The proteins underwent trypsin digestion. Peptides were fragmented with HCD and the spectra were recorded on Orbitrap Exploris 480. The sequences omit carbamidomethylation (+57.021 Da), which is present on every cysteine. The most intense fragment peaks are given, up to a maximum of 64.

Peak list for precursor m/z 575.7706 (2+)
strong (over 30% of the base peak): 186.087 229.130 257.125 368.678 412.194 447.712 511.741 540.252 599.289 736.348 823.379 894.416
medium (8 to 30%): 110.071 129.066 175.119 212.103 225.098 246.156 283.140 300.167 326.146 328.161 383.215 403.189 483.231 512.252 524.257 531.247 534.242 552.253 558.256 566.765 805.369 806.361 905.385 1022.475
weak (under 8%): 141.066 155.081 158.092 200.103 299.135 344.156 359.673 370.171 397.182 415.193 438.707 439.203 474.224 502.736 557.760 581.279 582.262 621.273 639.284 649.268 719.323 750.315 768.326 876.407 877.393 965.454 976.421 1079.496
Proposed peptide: AGGAASHSEHAR
Confidence: near certain, 99%
Other possibilities: none
Monoisotopic mass: 1149.5275 Da
Precursor mass error: -0.8 ppm
Matched intensity: 93%
Bond coverage: 11 of 11
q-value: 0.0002
Order not shown by the fragments: none
Peak identities: H immonium 110.07, b2+ 129.07, a3+ 158.09, y1+ 175.12, b3+ 186.09, int(GAA) 200.10, int(SH) 225.10, y2-NH3+ 229.13, y2+ 246.16, b4+ 257.13, a5+ 300.17, b5+ 328.16, y6-H2O++ 359.67, y6++ 368.68, y3+ 383.22, b6-H2O+ 397.18, y7-H2O++ 403.19, y7++ 412.19, b6+ 415.19, y8-H2O++ 438.71, y8-NH3++ 439.20, y8++ 447.71, y9-H2O++ 474.22, y9++ 483.23, y10-H2O++ 502.74, y10++ 511.74, y4+ 512.25, a7+ 524.26, y11-H2O++ 531.25, b7-H2O+ 534.24, y11++ 540.25, b7+ 552.25, prec-H2O++ 566.77, y5-H2O+ 581.28, y5-NH3+ 582.26, y5+ 599.29, b8-H2O+ 621.27, b8+ 639.28, y6-NH3+ 719.32, y6+ 736.35, b9-H2O+ 750.32, b9+ 768.33, y7-H2O+ 805.37, y7+ 823.38, y8-H2O+ 876.41, y8-NH3+ 877.39, y8+ 894.42, b10+ 905.39, y9+ 965.45, b11+ 976.42, y10+ 1022.48, y11+ 1079.50